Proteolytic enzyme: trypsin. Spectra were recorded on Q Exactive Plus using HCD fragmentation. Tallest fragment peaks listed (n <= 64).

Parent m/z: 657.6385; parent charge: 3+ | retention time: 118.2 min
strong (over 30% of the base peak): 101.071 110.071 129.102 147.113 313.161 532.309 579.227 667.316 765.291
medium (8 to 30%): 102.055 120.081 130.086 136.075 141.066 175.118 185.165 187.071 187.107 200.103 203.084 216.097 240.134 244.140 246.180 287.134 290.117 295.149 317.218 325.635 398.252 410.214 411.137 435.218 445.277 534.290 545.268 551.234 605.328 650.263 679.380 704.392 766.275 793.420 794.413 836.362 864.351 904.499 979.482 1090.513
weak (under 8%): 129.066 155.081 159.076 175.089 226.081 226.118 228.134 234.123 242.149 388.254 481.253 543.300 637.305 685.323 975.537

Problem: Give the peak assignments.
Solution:
y1 147.113
y2 246.180
y3 317.218
y4 388.254
y5 445.277
y6 532.309
y7 679.380
y8 793.420
y10 979.482
b2 244.140
b3 411.137
b5 579.227
b5++ 290.117
b6 650.263
b6++ 325.635
b7 765.291
b8 864.351
y1-H2O 129.102
y1-NH3 130.086
y11-NH3 1090.513
y11-H2O++ 545.268
b3-H3PO4 313.161
b4-H3PO4 410.214
b5-H3PO4 481.253
b7-H3PO4 667.316
a5 551.234
a8 836.362
int GA 129.066
int AD-CO 159.076
int AD 187.071
int GAA 200.103
int SGA 216.097
int VQ 228.134
int PAA 240.134
int AAV 242.149
int SGAA 287.134
imm(Q) 101.071
imm(E) 102.055
imm(F) 120.081

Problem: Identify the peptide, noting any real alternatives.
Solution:
* RSS[+79.9663]PAADVQGENFSGAAVK - high
* RS[+79.9663]SPAADVQGENFSGAAVK - very low
The peaks do not settle the modification site.
Likely interfering peptide: VLQATVVAVGSGSK [z=2] - y5 435.218, y6 534.290, y7 605.328, y8 704.392